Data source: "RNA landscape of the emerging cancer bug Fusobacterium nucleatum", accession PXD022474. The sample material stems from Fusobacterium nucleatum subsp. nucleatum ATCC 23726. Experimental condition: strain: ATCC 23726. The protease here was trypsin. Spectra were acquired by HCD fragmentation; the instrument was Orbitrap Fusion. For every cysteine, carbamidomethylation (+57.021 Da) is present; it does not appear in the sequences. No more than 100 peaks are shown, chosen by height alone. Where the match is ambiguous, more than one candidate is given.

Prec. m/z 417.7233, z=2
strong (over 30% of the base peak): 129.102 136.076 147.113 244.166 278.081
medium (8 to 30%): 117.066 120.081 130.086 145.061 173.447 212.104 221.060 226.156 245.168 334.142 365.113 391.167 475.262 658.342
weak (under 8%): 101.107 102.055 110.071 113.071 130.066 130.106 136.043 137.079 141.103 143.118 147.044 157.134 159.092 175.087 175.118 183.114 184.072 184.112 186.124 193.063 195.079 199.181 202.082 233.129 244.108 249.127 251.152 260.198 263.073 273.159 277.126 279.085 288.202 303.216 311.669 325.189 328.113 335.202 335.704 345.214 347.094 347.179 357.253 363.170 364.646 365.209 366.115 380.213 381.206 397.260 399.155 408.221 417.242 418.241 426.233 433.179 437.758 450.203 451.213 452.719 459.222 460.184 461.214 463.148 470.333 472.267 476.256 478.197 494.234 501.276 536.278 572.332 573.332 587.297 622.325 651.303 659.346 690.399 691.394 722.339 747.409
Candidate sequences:
  SGGM(diox)LIPK | good
Chemical formula: C35H63N9O12S
Error: +0.4 ppm
Backbone bonds with an ion: 7 of 7
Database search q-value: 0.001
From protein: UDP-N-acetylglucosamine 4,6-dehydratase (pseB, D5RFG3)
Organism: Fusobacterium nucleatum
Observed mass: 833.432 Da
Order not fixed by the main ion series: none
Peak assignments:
mz,ion
101.107,imm K
117.066,a2
129.102,y1-H2O
130.086,y1-NH3
130.106,y1-H2O 13C
145.061,b2
147.113,y1
184.072,b3-H2O
202.082,b3
226.156,y2-H2O
244.166,y2
245.168,y2 13C
278.081,internal GGM(diox)
279.085,internal GGM(diox) 13C
334.142,internal GM(diox)L
357.253,y3
365.113,b4
366.115,b4 13C
391.167,internal GGM(diox)L
450.203,a5
460.184,b5-H2O
470.333,y4
478.197,b5
747.409,y7